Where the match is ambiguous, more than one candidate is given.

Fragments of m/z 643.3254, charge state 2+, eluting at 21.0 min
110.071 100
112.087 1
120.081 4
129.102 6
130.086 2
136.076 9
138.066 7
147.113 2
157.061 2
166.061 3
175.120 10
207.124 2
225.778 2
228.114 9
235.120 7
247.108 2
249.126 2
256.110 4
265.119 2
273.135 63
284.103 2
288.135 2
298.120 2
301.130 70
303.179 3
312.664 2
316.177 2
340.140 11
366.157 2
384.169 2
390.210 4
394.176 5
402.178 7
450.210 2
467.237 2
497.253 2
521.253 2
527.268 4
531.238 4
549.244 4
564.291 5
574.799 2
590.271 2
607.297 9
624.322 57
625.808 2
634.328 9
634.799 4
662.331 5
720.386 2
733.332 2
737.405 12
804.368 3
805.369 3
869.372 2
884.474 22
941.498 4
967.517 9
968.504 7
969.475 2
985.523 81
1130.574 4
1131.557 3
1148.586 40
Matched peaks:
y1	175.120
y3	303.179
y4	390.210
y5	527.268
y6	624.322
y6^2	312.664
y7	737.405
y8	884.474
y9	985.523
y10	1148.586
y10^2	574.799
b2	301.130
b3	402.178
b4	549.244
b5	662.331
y6-17	607.297
y7-17	720.386
y9-18	967.517
y9-17	968.504
y10-18	1130.574
y10-17	1131.557
b3-18	384.169
b4-18	531.238
a2	273.135
a4	521.253
precursor-18^2	634.328
internal-PH-28	207.124
internal-PH	235.120
internal-YT-18	247.108
internal-TF	249.126
internal-YT	265.119
internal-PHSAG	450.210
immonium H	110.071
immonium R-17	112.087
immonium F	120.081
immonium Y	136.076
Hits:
- HYTFLPHSAGR	0.99
Formula: C59H84N18O15 | Theoretical neutral mass: 1284.6364 Da | Precursor error: -0.1 ppm | Matched intensity: 86% | Backbone bonds with an ion: 9 of 10 | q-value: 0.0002 | Neutral mass: 1284.636 Da

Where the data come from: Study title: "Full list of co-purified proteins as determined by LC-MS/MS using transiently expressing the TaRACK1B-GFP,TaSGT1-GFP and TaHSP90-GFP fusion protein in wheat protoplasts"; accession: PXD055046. In terms of species, the sample is from Triticum aestivum. Recorded for this sample: material: protoplasts; genotype: transient expression of TaSGT1-GFP; treatment: bait TaSGT1-GFP; time: 16 h after transfection; extract: immunoprecipitation eluate. For digestion, trypsin was used. These are HCD spectra.